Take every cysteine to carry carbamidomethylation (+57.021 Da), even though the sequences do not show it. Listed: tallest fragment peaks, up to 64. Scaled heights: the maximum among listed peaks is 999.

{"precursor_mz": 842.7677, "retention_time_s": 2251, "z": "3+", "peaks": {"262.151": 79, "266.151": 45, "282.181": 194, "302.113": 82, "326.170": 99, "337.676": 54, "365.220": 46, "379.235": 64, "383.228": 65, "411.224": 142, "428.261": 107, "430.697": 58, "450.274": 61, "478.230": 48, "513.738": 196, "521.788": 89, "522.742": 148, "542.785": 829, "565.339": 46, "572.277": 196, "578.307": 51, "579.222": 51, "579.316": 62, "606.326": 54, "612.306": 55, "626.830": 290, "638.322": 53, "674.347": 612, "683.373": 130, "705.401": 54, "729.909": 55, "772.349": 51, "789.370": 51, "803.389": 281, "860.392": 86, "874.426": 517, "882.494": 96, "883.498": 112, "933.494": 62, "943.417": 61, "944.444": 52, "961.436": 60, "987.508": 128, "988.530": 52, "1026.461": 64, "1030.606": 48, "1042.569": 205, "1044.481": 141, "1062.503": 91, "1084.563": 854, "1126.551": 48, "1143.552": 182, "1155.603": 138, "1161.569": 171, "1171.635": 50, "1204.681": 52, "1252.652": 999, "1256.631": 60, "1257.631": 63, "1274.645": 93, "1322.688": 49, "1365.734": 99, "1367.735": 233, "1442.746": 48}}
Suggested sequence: WDYNPLATTVLPAPIAEPVSESR (0.99)
PTMs: none | Elemental formula: C115H176N28O36 | Error: +0.4 ppm | Species: Myxococcus xanthus | Observed mass: 2525.281 Da
Explained peaks: 262.151 y2, 478.230 y4, 674.347 y6, 337.676 y6(2+), 803.389 y7, 874.426 y8, 987.508 y9, 1084.563 y10, 542.785 y10(2+), 1155.603 y11, 578.307 y11(2+), 1252.652 y12, 626.830 y12(2+), 1365.734 y13, 683.373 y13(2+), 302.113 b2, 579.222 b4, 860.392 b7, 961.436 b8, 1062.503 b9, 1161.569 b10, 1274.645 b11, 1442.746 b13, 943.417 b8-H2O, 1044.481 b9-H2O, 1143.552 b10-H2O, 1256.631 b11-H2O, 1257.631 b11-NH3, 266.151 int PAP, 282.181 int PLA, 326.170 int EPV, 379.235 int LPAP, 383.228 int PLAT, 411.224 int PIAE, 450.274 int PAPIA, 579.316 int PAPIAE

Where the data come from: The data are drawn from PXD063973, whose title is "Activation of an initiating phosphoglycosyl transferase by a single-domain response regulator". The analysed material came from Myxococcus xanthus DK 1622. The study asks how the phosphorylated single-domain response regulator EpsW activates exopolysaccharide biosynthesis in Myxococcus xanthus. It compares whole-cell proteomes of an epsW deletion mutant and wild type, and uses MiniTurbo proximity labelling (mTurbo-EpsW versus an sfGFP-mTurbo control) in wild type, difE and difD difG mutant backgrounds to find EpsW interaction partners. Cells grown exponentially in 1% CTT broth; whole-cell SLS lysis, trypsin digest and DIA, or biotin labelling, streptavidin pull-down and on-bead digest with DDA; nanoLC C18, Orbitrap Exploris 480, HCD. The sample: strain: DK1622 background; material: cells. Protease for the digest: trypsin. Mass spectrometer: Orbitrap Exploris 480. Fragmentation method: HCD.